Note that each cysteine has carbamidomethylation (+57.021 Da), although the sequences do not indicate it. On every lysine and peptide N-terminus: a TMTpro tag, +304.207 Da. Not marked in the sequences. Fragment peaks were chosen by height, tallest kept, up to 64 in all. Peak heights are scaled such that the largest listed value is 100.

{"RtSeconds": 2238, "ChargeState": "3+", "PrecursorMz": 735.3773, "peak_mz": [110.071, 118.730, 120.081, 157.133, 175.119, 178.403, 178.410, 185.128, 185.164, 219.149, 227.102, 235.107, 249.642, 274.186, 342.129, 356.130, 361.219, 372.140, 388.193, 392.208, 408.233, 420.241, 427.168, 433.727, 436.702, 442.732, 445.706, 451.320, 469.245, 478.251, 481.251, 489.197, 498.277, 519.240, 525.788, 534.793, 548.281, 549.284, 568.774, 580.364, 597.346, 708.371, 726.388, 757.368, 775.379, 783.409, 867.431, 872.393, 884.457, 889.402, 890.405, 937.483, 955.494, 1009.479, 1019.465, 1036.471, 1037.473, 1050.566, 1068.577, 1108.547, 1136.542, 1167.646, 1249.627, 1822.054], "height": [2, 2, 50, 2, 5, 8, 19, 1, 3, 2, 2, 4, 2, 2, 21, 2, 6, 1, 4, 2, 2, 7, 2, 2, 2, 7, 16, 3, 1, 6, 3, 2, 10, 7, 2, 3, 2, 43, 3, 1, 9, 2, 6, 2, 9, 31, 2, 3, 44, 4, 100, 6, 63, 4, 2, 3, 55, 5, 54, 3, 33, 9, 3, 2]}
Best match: DEPEDFVIATGEVHSVR
Match probability: 99%
PTMs: only the fixed ones
Formula: C90[13C]7H151N23[15N]2O33
Monoisotopic mass: 2203.1082 Da
Mass error: +0.9 ppm
Matched intensity: 87%
Bonds covered: 15 of 16
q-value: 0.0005
Protein match: GDP-mannose 4,6 dehydratase (GMDS, O60547)
Position in protein: 266-282
Specificity: one end was not made by the enzyme
Stretches of unproven order: P3-E4
Annotation:
110.071	immonium H
120.081	immonium F
157.133	internal IA-CO
175.119	y1
185.128	internal IA
227.102	internal EP
249.642	y4 2+
274.186	y2
342.129	internal PED
361.219	y3
392.208	y7 2+
420.241	b1
433.727	y8-H2O 2+
442.732	y8 2+
469.245	y9-H2O 2+
478.251	y9 2+
481.251	y4-NH3
489.197	internal PEDF
498.277	y4
525.788	y10-H2O 2+
534.793	y10 2+
549.284	b2
597.346	y5
708.371	y6-H2O
726.388	y6
757.368	b4-H2O
775.379	b4
783.409	y7
867.431	y8-NH3
872.393	b5-H2O
884.457	y8
890.405	b5
937.483	y9-H2O
955.494	y9
1009.479	a6
1019.465	b6-H2O
1037.473	b6
1050.566	y10-H2O
1068.577	y10
1108.547	a7
1136.542	b7
1167.646	y11
1249.627	b8

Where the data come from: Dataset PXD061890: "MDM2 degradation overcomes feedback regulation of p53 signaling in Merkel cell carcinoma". Species of origin: Homo sapiens. The protease used was trypsin. Fragmentation: HCD; instrument: Orbitrap Fusion Lumos.